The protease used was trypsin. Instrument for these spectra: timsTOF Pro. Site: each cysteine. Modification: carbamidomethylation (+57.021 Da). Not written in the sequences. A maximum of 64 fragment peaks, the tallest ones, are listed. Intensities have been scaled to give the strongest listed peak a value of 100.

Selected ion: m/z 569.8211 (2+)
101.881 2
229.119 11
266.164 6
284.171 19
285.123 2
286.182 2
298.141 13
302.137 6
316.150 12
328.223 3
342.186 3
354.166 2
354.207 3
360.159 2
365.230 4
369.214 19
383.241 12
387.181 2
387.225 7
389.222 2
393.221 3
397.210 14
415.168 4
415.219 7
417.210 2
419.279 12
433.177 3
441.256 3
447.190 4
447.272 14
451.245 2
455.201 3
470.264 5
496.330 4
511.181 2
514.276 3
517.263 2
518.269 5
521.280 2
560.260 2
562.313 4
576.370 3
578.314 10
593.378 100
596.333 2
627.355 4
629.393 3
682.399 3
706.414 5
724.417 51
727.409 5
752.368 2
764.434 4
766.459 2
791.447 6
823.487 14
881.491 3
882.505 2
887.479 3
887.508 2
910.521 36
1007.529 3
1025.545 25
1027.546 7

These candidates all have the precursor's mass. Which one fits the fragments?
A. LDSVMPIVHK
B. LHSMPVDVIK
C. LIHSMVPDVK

Final answer: A, LDSVMPIVHK.

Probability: 99%
Interpreted peaks: 284.17 -> y2, 383.24 -> y3, 496.33 -> y4, 593.38 -> y5, 724.42 -> y6, 823.49 -> y7, 910.52 -> y8, 1025.55 -> y9, 229.12 -> b2, 316.15 -> b3, 415.22 -> b4, 266.16 -> y2-H2O, 365.23 -> y3-H2O, 1007.53 -> y9-H2O, 298.14 -> b3-H2O, 397.21 -> b4-H2O, 387.23 -> a4, 302.14 -> int(DSV), 342.19 -> int(MPI), 433.18 -> int(DSVM), 441.26 -> int(VMPI), 447.27 -> int(PIVH)